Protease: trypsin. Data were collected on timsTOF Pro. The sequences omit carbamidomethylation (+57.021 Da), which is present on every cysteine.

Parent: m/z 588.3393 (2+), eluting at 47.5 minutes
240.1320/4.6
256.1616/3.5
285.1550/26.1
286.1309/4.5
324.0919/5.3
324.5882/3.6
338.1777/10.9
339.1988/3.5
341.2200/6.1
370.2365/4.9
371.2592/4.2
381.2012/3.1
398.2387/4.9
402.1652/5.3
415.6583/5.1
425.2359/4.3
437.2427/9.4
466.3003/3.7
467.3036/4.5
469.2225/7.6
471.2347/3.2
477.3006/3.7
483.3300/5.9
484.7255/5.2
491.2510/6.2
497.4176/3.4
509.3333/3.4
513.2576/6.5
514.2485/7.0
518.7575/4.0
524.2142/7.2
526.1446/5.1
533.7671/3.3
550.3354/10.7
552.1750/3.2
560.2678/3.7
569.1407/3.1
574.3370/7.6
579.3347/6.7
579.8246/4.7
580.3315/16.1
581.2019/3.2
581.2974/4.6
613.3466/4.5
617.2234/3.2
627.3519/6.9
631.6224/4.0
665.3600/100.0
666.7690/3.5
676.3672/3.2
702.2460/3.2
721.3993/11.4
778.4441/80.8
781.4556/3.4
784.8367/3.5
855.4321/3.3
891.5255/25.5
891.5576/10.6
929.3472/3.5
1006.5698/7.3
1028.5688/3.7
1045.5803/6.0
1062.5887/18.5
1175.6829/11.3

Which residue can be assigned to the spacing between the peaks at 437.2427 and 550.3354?
Observed difference: 113.0927. Matching residue: leucine or isoleucine (L/I). Residue mass: 113.0841.

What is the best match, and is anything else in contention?
IGNLIDIVYR (near certain)

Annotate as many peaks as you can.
{"665.3600": "y5", "778.4441": "y6", "285.1550": "b3", "891.5255": "y7", "1062.5887": "y9", "1175.6829": "precursor", "338.1777": "y2", "550.3354": "y4", "437.2427": "y3", "579.3347": "precursor-H2O++", "491.2510": "int(DIVY)", "341.2200": "int(NLI)", "398.2387": "b4", "579.8246": "precursor-NH3++"}